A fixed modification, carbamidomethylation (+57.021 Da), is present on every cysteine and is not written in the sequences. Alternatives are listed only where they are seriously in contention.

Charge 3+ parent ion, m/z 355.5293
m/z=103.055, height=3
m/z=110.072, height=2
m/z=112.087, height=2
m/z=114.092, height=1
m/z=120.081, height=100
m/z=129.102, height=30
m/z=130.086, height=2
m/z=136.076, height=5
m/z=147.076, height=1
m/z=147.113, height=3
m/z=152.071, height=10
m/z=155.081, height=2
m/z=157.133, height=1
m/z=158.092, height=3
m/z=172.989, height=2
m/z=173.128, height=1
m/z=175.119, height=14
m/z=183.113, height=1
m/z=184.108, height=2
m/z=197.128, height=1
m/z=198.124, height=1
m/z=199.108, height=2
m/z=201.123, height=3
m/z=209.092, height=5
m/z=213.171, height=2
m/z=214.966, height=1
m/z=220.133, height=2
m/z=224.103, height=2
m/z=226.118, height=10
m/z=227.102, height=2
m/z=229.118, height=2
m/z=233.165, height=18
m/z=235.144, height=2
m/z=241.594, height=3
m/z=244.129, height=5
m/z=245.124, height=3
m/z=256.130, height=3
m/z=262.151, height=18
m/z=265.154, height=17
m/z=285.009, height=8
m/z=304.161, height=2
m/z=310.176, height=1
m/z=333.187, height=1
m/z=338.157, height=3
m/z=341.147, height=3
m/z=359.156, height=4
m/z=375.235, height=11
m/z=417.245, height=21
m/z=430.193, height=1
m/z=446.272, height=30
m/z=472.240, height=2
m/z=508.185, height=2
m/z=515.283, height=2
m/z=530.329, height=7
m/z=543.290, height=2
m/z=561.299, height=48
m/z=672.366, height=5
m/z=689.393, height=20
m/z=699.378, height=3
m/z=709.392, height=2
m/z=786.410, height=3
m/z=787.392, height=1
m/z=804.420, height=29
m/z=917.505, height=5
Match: FIDKDALSR (confidence 0.99)
Modifications: none
Error: -0.1 ppm
Share of listed intensity explained: 66%
Cleavages seen: 8 of 8
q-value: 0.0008
Neutral mass: 1063.566 Da
Peak identities: 112.087 (imm(R-NH3)) | 120.081 (imm(F)) | 158.092 (y1-NH3) | 173.128 (internal-LS-CO) | 175.119 (y1) | 183.113 (internal-LS-H2O) | 201.123 (internal-LS) | 229.118 (internal-ID) | 233.165 (a2) | 244.129 (b4-NH3²⁺) | 245.124 (y2-NH3) | 262.151 (y2) | 359.156 (internal-DKD) | 375.235 (y3) | 430.193 (internal-DKDA) | 446.272 (y4) | 472.240 (internal-IDKD) | 543.290 (y5-H2O) | 561.299 (y5) | 672.366 (y6-NH3) | 689.393 (y6) | 786.410 (b7-NH3) | 787.392 (y7-NH3) | 804.420 (y7) | 917.505 (y8)

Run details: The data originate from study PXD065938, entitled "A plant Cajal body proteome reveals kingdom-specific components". The sample comes from Nicotiana benthamiana. Sample details: material: leaf; extract: streptavidin-enriched biotinylated proteins; treatment: biotin labelling; method: Q Exactive HF, top7; pooled peak list. Peptides were generated by digestion with trypsin. The peak lists were processed by MaxQuant, which moves fragments of known charge to their 1+ m/z.